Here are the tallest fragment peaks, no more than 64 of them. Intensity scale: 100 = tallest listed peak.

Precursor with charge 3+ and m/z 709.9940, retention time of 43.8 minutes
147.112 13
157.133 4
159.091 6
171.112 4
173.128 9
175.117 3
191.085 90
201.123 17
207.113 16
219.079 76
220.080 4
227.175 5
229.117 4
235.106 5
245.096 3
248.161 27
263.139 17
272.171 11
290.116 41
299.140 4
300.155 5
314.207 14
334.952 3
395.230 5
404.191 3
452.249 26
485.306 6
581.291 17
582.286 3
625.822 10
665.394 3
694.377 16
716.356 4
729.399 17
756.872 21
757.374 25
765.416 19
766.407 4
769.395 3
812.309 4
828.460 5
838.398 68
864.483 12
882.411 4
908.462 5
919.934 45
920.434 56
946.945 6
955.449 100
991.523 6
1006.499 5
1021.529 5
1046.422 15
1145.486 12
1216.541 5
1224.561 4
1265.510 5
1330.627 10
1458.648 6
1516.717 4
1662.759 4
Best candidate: SMAYYFDRDDVALEGFTK
Conf.: 99%
Mods: none
Molecular formula: C96H138N22O31S
Calculated mass: 2126.9619 Da
Intensity explained: 75%
Bonds covered: 13 of 17
Order taken from the database: S1-M2, F6-D7, R8-D10
Ions assigned: 147.112 is y1, 248.161 is y2, 395.230 is y3, 452.249 is y4, 581.291 is y5, 694.377 is y6, 765.416 is y7, 864.483 is y8, 625.822 is y11++, 756.872 is y13++, 838.398 is y14++, 919.934 is y15++, 955.449 is y16++, 219.079 is b2, 290.116 is b3, 946.945 is y16-NH3++, 191.085 is a2, 171.112 is int. VA, 207.113 is int. AY-CO, 235.106 is int. AY, 300.155 is int. LEG, 220.080 is b2 iso1, 757.374 is y13++ iso1, 920.434 is y15++ iso1

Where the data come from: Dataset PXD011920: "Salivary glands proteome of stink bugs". Salivary glands of four mature females per species dissected, sonicated in extraction buffer, centrifuged; reduced, alkylated, 2D Clean-Up Kit, in-solution trypsin digestion; nanoLC-ESI Q Exactive Plus, positive mode. Sample conditions: material: salivary glands (mature females); extract: soluble protein, trypsin digest. Protease used: trypsin. Mass spectrometer used: Q Exactive Plus.